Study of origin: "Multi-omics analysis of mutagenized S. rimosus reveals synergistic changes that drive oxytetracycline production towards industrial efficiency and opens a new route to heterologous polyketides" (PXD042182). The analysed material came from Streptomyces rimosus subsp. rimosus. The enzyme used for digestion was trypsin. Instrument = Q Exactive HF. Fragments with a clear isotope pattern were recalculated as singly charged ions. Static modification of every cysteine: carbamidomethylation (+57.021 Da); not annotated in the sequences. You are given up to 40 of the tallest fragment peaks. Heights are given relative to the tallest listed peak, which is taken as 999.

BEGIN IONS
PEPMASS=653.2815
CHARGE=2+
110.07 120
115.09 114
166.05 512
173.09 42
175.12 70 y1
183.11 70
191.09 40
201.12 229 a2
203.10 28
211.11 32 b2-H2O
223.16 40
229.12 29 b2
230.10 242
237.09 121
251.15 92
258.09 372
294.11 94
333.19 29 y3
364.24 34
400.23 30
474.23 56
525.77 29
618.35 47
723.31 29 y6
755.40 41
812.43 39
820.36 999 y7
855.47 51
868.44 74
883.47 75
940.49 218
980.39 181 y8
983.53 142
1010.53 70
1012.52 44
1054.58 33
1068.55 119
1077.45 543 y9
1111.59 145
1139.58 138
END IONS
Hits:
1. EVPCPTCEGTR [secure, 99%]
Modifications: only the fixed ones
Monoisotopic mass: 1304.5489 Da
Intensity explained: 40%
From protein: UvrABC system protein A (uvrA4, A0ABY3Z8P0)
Order taken from the database: E1-V2, T6-E8, G9-T10